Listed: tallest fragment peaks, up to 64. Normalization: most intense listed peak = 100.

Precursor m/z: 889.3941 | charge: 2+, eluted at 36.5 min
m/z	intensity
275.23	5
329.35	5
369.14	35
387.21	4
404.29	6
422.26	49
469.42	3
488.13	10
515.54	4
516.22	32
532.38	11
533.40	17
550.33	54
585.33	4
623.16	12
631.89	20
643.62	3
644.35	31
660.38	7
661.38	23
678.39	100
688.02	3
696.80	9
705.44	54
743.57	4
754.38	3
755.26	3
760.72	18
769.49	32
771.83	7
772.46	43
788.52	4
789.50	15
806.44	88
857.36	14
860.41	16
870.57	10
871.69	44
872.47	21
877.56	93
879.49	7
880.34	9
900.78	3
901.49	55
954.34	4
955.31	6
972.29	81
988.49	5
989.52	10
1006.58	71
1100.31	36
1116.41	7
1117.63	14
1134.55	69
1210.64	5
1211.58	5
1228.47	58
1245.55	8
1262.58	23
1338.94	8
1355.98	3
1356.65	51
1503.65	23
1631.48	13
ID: (-17.03)-QEQFQQEAQQQM(+15.99)QK - 99%
Modified residues: cyclisation to pyroglutamate on the N-terminus and oxidation on M12; Chemical formula: C73H112N22O28S; Calculated mass: 1776.7737 Da; Error: -0.0 ppm; Protein match: Membrane protein (BatF92_02180, A0A0P0F000); Order not shown by the fragments: Q1-E2
Matched peaks:
275.23	5	y2
329.35	5	?
369.14	35	b3
387.21	4	?
404.29	6	y3-18
422.26	49	y3
469.42	3	?
488.13	10	a4
515.54	4	?
516.22	32	b4
532.38	11	y4-18
533.40	17	y4-17
550.33	54	y4
585.33	4	?
623.16	12	?
631.89	20	y10^2
643.62	3	?
644.35	31	b5
660.38	7	y5-18
661.38	23	y5-17
678.39	100	y5
688.02	3	?
696.80	9	?
705.44	54	y11^2
743.57	4	?
754.38	3	b6-18
755.26	3	b6-17
760.72	18	?
769.49	32	y12^2
771.83	7	?
772.46	43	b6
788.52	4	y6-18
789.50	15	y6-17
806.44	88	y6
857.36	14	?
860.41	16	y7-17
870.57	10	?
871.69	44	?
872.47	21	?
877.56	93	y7
879.49	7	?
880.34	9	parent-18^2
900.78	3	?
901.49	55	b7
954.34	4	b8-18
955.31	6	b8-17
972.29	81	b8
988.49	5	y8-18
989.52	10	y8-17
1006.58	71	y8
1100.31	36	b9
1116.41	7	y9-18
1117.63	14	y9-17
1134.55	69	y9
1210.64	5	b10-18
1211.58	5	b10-17
1228.47	58	b10
1245.55	8	y10-17
1262.58	23	y10
1338.94	8	?
1355.98	3	?
1356.65	51	b11
1503.65	23	b12
1631.48	13	b13

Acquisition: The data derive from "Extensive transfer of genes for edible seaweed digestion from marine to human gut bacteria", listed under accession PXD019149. The sample is from Bacteroides thetaiotaomicron. Experimental condition: strain: 3731. Digestion protease: trypsin. Which instrument and fragmentation? LTQ Orbitrap Classic and CID. Expect fragment mass errors of up to 0.5 m/z.